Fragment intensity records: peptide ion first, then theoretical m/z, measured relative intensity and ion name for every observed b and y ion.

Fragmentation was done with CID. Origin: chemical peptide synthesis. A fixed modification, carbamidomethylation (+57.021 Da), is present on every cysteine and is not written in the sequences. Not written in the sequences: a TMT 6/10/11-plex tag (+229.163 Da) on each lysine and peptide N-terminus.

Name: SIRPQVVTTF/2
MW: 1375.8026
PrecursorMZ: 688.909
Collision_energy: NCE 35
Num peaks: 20
267.134 60 y2
317.202 70 b1
368.182 20 y3
406.253 50 b5^2
430.286 30 b2
455.787 150 b6^2
467.250 10 y4
505.321 340 b7^2
530.811 40 y9^2
555.845 410 b8^2
586.387 170 b3
606.369 999 b9^2
791.430 30 y7
811.499 30 b5
910.567 100 b6
947.531 30 y8
1009.636 270 b7
1060.615 50 y9
1110.683 130 b8
1211.731 30 b9

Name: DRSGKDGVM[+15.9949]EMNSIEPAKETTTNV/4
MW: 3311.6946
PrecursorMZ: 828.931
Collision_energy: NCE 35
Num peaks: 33
345.197 10 b1
373.217 60 b6^3
517.273 20 b10^3
559.322 120 b6^2
595.335 90 y9^2
598.967 30 b12^3
627.978 80 b13^3
659.856 100 y10^2
665.673 200 b14^3
708.687 999 b15^3
716.398 10 y11^2
764.717 60 b17^3
775.406 20 b10^2
840.926 10 b11^2
883.803 60 b18^3
890.124 10 y20^3
897.948 20 b12^2
926.817 160 b19^3
941.464 40 b13^2
960.500 90 b20^3
990.176 40 y23^3
994.182 170 b21^3
998.006 110 b14^2
1021.573 90 y7
1027.865 40 b22^3
1062.527 330 b15^2
1065.879 120 b23^3
1092.610 10 y8
1098.540 10 y18^2
1117.637 10 b6
1146.572 10 b17^2
1189.663 180 y9
1318.705 50 y10

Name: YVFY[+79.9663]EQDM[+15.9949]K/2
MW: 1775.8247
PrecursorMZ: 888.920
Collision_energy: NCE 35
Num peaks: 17
376.276 210 y1
393.234 230 b1
492.302 320 b2
523.311 420 y2
638.338 50 y3
639.370 150 b3
692.807 10 y8^2
766.397 120 y4
882.400 20 b4
895.439 20 y5
1011.443 140 b5
1138.469 80 y6
1139.501 110 b6
1254.528 999 b7
1285.537 240 y7
1384.606 170 y8
1401.564 60 b8

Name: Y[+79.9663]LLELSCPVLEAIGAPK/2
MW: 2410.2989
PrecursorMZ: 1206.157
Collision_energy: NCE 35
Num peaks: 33
376.276 110 y1
473.200 999 b1
514.321 20 y8^2
544.366 80 y3
586.284 70 b2
601.387 440 y4
612.382 30 y10^2
699.368 160 b3
714.471 110 y5
785.508 160 y6
828.411 290 b4
913.518 50 y15^2
914.551 230 y7
941.495 340 b5
970.060 20 y16^2
1027.635 160 y8
1028.527 200 b6
1126.703 180 y9
1188.557 290 b7
1223.756 160 y10
1285.610 40 b8
1383.787 140 y11
1384.678 260 b9
1470.819 130 y12
1497.763 90 b10
1583.903 60 y13
1626.805 40 b11
1697.842 50 b12
1712.945 40 y14
1810.926 80 b13
1826.030 20 y15
1867.948 30 b14
1939.114 70 y16

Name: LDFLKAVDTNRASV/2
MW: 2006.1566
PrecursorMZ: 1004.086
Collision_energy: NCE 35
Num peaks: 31
343.254 30 b1
432.257 10 y4
458.281 270 b2
546.299 30 y5
605.350 70 b3
623.402 40 b7^2
645.372 20 y10^2
647.347 939 y6
680.916 130 b8^2
701.914 30 y11^2
718.434 70 b4
731.440 10 b9^2
762.374 120 y7
775.449 829 y12^2
788.461 70 b10^2
832.962 110 y13^2
861.442 60 y8
866.512 140 b11^2
902.030 100 b12^2
932.480 210 y9
945.546 230 b13^2
1075.692 180 b5
1146.729 140 b6
1245.797 120 b7
1289.737 110 y10
1360.824 999 b8
1402.822 50 y11
1461.872 10 b9
1549.890 200 y12
1575.915 20 b10
1664.917 60 y13

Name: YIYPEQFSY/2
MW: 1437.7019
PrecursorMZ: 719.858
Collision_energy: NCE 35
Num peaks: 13
269.113 182 y2
393.234 36 b1
416.182 145 y3
506.318 254 b2
544.240 91 y4
669.381 999 b3
770.336 763 y6
895.476 200 b5
933.399 254 y7
1023.535 545 b6
1046.483 36 y8
1170.603 400 b7
1257.635 18 b8

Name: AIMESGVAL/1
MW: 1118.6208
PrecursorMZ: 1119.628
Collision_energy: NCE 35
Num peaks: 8
414.291 80 b2
545.332 90 b3
674.374 230 b4
761.406 150 b5
818.428 400 b6
819.428 20 y8
917.496 999 b7
988.534 789 b8

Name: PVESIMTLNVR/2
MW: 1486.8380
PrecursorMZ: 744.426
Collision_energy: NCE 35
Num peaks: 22
274.187 30 y2
327.223 30 b1
388.230 50 y3
426.291 300 b2
467.263 30 y8^2
501.314 80 y4
531.784 10 y9^2
555.334 669 b3
581.318 10 y10^2
602.362 170 y5
642.366 370 b4
733.403 210 y6
755.450 480 b5
846.487 260 y7
886.491 470 b6
933.519 999 y8
987.538 350 b7
1062.561 549 y9
1100.622 120 b8
1161.630 210 y10
1214.665 300 b9
1313.734 300 b10

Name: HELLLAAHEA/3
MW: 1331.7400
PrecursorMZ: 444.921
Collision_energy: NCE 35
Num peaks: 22
248.639 80 b2^2
249.619 20 y5^2
305.182 549 b3^2
306.161 210 y6^2
356.156 60 y3
361.724 999 b4^2
362.703 150 y7^2
367.229 80 b1
418.266 490 b5^2
419.245 70 y8^2
427.194 260 y4
453.784 80 b6^2
489.303 20 b7^2
496.272 160 b2
498.231 639 y5
557.832 100 b8^2
609.356 400 b3
611.315 619 y6
622.353 30 b9^2
722.440 320 b4
724.399 250 y7
977.598 10 b7

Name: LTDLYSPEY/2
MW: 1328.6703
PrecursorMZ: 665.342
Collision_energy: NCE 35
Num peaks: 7
408.177 679 y3
495.209 290 y4
559.329 20 b3
672.413 50 b4
835.476 400 b5
922.508 999 b6
1148.604 90 b8

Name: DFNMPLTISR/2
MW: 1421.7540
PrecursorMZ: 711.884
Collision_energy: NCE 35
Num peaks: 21
262.151 50 y2
295.187 30 y5^2
343.713 40 y6^2
345.197 539 b1
375.235 60 y3
409.234 10 y7^2
476.283 90 y4
492.266 190 b2
539.789 20 y9^2
589.367 80 y5
606.308 669 b3
686.420 639 y6
737.349 999 b4
817.460 260 y7
834.402 70 b5
931.503 290 y8
947.486 270 b6
1048.533 300 b7
1078.571 579 y9
1161.618 160 b8
1248.650 250 b9